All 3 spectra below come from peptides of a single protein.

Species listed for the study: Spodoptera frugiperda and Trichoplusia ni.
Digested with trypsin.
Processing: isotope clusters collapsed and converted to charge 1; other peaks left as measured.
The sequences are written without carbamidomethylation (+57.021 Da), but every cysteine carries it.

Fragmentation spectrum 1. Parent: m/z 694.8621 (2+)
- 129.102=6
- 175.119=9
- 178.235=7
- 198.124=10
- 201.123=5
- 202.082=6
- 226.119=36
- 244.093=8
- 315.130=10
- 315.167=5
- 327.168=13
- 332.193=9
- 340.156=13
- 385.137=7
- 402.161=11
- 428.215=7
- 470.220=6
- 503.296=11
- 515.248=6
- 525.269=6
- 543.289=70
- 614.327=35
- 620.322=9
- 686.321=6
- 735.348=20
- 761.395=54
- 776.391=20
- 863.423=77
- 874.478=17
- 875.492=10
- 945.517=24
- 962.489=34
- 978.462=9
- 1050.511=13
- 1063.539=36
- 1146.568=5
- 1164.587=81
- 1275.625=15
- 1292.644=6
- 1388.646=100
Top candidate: LSNEAIFAPNQGK
Confidence in the match: 0.99
Assigned peaks: 129.102 [y1-H2O] | 201.123 [b2] | 315.130 [int(NEA)] | 315.167 [b3] | 332.193 [y3] | 402.161 [int(SNEA)] | 428.215 [int(NEAI)] | 515.248 [b5] | 543.289 [y5] | 614.327 [y6] | 761.395 [y7] | 874.478 [y8] | 945.517 [y9] | 1275.625 [y12]

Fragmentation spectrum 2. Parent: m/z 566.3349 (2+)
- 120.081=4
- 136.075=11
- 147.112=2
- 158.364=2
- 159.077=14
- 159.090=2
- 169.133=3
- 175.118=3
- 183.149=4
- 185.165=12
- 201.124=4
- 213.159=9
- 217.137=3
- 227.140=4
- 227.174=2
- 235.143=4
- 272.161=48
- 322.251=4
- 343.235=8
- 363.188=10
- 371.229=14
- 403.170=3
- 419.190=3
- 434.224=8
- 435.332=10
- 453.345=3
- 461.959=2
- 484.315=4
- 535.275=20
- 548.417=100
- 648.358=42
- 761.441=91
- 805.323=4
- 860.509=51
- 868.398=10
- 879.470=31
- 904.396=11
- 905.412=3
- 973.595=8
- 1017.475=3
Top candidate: TGLVILTASEK
Confidence in the match: 0.99
Assigned peaks: 147.112 [y1] | 159.077 [b2] | 185.165 [int(LV-CO)] | 213.159 [int(LV)] | 227.174 [int(IL)] | 272.161 [b3] | 343.235 [a4] | 363.188 [y3] | 371.229 [b4] | 434.224 [y4] | 484.315 [b5] | 535.275 [y5] | 648.358 [y6] | 761.441 [y7] | 860.509 [y8] | 973.595 [y9]

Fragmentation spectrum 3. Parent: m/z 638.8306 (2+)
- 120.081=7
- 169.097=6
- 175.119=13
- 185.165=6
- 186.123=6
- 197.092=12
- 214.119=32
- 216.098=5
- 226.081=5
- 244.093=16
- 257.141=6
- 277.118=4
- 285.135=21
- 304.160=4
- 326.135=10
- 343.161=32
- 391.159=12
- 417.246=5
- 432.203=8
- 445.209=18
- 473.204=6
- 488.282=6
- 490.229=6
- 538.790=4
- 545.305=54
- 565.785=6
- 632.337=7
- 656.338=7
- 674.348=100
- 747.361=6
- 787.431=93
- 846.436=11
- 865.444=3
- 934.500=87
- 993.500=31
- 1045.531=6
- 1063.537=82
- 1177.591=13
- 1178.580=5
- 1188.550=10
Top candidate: VNEFIEGAIER
Confidence in the match: 0.99
Assigned peaks: 120.081 [imm. F] | 175.119 [y1] | 186.123 [a2] | 197.092 [b2-NH3] | 214.119 [b2] | 216.098 [int(NE-CO)] | 226.081 [int(NE-H2O)] | 244.093 [int(NE)] | 277.118 [int(EF)] | 304.160 [y2] | 326.135 [b3-NH3] | 343.161 [b3] | 391.159 [int(NEF)] | 417.246 [y3] | 473.204 [b4-NH3] | 488.282 [y4] | 490.229 [b4] | 545.305 [y5] | 656.338 [y6-H2O] | 674.348 [y6] | 787.431 [y7] | 934.500 [y8] | 1045.531 [y9-H2O] | 1063.537 [y9] | 1177.591 [y10]

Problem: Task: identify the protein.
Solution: Midasin (LOC113494871, A0A7E5VLK3, Trichoplusia ni).